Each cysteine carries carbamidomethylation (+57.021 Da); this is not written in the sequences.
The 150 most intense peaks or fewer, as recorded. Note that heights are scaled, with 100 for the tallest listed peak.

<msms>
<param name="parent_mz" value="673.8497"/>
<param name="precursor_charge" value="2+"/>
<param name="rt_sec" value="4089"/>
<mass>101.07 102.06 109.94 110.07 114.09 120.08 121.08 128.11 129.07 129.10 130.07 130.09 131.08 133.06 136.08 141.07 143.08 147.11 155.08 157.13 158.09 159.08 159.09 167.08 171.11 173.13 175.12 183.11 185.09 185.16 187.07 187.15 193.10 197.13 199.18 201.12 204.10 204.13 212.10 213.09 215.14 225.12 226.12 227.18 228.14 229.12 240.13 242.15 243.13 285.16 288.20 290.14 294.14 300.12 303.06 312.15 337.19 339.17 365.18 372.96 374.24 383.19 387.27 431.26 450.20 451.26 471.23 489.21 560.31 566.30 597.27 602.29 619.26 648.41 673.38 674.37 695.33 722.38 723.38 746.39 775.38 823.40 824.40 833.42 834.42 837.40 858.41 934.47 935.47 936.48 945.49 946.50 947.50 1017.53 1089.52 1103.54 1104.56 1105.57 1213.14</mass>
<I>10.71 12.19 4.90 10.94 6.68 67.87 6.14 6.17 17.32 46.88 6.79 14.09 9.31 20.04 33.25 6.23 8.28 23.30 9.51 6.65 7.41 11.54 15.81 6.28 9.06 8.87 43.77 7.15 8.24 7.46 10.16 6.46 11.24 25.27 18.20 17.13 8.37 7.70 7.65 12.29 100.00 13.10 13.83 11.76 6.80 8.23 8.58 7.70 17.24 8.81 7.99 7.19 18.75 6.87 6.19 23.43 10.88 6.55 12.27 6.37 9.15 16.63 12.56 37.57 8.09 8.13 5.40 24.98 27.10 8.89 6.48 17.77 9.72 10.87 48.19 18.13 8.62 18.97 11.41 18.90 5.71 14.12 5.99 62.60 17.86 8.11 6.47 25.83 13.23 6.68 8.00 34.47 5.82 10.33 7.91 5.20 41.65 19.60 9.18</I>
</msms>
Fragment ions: 147.11 y1+, 374.24 y4+, 431.26 y5+, 560.31 y6+, 746.39 y7+, 833.42 y8+, 946.50 y9+, 1017.53 y10+, 1104.56 y11+, 243.13 b2+, 129.10 y1-H2O+, 130.09 y1-NH3+, 365.18 y7-NH3++, 225.12 b2-H2O+, 312.15 b3-H2O+, 383.19 b4-H2O+, 102.06 a1+, 215.14 a2+, 228.14 internal GGL, 285.16 internal GGGL, 159.09 immonium W, 834.42 y8+ iso1, 947.50 y9+ iso1, 1105.57 y11+ iso1
Likeliest peptide: EISALSWEGGGLK - 99%
Calculated mass: 1345.6878 Da
Matched intensity: 39%
Bond coverage: 9 of 12
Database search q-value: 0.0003
From protein: WD repeat-containing protein 35 (WDR35, Q9P2L0)
Protein's organism: Homo sapiens
Observed mass: 1345.685 Da
Order not shown by the fragments: E1-I2, G10-L12

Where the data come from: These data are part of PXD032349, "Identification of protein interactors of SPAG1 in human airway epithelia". The sample was sourced from Homo sapiens. The peptides come from proteins digested with trypsin. Note that the data were acquired on Q Exactive HF with HCD fragmentation.